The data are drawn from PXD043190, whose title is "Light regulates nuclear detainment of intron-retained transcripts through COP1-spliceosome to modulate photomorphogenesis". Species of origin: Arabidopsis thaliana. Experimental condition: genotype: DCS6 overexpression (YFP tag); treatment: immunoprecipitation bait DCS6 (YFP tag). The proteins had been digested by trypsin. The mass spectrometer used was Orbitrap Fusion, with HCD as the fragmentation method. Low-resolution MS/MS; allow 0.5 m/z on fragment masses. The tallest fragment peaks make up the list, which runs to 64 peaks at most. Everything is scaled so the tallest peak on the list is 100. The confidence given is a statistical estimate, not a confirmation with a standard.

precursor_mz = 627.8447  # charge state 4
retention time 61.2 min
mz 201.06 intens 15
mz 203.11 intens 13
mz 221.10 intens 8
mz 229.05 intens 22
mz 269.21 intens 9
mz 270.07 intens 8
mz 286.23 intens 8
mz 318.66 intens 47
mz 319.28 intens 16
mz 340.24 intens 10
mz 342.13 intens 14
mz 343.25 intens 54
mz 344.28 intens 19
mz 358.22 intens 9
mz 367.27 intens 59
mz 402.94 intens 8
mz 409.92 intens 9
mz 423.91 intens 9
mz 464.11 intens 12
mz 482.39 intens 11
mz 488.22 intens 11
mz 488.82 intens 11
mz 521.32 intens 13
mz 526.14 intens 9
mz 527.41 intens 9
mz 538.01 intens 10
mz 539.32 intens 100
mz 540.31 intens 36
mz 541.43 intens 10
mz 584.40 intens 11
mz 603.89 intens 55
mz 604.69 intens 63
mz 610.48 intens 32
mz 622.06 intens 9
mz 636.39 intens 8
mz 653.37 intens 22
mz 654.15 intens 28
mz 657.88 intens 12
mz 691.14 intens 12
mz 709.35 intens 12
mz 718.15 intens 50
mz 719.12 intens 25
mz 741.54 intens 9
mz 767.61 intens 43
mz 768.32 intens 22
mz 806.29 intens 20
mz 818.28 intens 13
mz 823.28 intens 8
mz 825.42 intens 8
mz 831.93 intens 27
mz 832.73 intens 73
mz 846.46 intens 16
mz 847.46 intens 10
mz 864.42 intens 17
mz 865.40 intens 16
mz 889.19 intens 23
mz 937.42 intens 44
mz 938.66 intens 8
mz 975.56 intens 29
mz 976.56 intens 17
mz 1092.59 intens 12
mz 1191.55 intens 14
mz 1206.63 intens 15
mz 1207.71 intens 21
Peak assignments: 269.21 b2-NH3 | 286.23 b2 | 318.66 b6++ | 343.25 y3 | 367.27 b7++ | 423.91 b8++ | 482.39 b4 | 488.22 b9++ | 521.32 b5-H2O | 538.01 b10++ | 539.32 b5 | 540.31 b5 13C | 603.89 y11++ | 636.39 b6 | 653.37 y12++ | 709.35 y7 | 718.15 y13++ | 767.61 y14++ | 806.29 y8 | 831.93 y15++ | 846.46 b8 | 847.46 b8 13C | 937.42 y17++ | 975.56 b9 | 976.56 b9 13C | 1092.59 y10-NH3 | 1206.63 y11
Proposed peptide: ERPVGPPLEVEVPFRPPPGDPVK (99%)
Modifications: none
Chemical formula: C116H182N30O32
Precursor error: -1.6 ppm
Share of listed intensity explained: 54%
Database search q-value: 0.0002